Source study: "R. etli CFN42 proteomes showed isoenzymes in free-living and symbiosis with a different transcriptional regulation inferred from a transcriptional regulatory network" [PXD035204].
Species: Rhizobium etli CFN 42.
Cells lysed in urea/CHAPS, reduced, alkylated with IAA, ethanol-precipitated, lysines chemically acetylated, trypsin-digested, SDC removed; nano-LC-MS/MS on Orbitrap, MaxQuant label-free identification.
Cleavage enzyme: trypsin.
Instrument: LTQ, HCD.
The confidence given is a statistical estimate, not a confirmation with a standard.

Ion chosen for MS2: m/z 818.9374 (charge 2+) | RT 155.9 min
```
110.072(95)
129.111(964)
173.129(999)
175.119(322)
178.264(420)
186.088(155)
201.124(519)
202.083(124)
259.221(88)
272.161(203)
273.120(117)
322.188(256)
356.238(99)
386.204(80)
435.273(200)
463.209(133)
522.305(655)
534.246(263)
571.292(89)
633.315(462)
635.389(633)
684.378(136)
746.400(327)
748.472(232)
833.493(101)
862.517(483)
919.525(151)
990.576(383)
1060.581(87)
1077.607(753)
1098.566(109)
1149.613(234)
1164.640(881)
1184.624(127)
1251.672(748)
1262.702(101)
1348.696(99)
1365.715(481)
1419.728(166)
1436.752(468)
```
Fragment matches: 175.12 y1+ +R, 322.19 y2+ +F, 435.27 y3+ +L, 522.31 y4+ +S, 635.39 y5+ +L, 748.47 y6+ +I, 862.52 y7+ +N, 990.58 y8+ +Q, 1077.61 y9+ +S, 1164.64 y10+ +S, 1251.67 y11+ +S, 1365.72 y12+ +N, 1436.75 y13+ +A, 201.12 b2+ +SI, 272.16 b3+ +A, 386.20 b4+ +N, 1060.58 y9-NH3+, 1348.70 y12-NH3+, 1419.73 y13-NH3+, 173.13 a2+, 186.09 internal AN, 202.08 internal NS, 273.12 internal ANS
Candidate: SIANSSSQNILSLFR
Confidence: 99%
Modifications: none
Calculated monoisotopic mass: 1635.8580 Da
Cleavages seen: 13 of 14
Peptide ends: one end was not made by the enzyme
Order not fixed by the main ion series: S1-I2